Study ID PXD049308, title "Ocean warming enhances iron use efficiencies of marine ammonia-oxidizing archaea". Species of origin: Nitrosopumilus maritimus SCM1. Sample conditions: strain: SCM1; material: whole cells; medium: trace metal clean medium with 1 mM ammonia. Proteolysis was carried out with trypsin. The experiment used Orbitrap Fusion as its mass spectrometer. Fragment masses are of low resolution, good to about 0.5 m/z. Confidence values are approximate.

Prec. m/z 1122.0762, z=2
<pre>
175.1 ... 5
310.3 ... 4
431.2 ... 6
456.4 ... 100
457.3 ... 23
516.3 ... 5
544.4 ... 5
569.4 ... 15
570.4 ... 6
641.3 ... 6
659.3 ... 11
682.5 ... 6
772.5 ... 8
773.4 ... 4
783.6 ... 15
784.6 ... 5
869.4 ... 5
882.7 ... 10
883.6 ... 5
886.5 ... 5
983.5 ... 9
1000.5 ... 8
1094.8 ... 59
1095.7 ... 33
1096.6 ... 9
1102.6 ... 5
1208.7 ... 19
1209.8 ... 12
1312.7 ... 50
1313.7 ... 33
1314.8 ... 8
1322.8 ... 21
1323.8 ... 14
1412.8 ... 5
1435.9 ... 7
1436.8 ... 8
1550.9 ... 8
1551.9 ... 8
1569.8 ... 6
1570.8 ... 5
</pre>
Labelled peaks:
175.1	y1 +R
1102.6	y10
1312.7	y12 +PI
1569.8	y15 +GTV
1551.9	y15-H2O
310.3	b3-H2O
431.2	a4
1000.5	a10
1313.7	y12 M+1
1570.8	y15 M+1
Plausible peptides:
- ITIMNTGTVPISFSDASYGLR | 0.60
Neutral mass: 2242.138 Da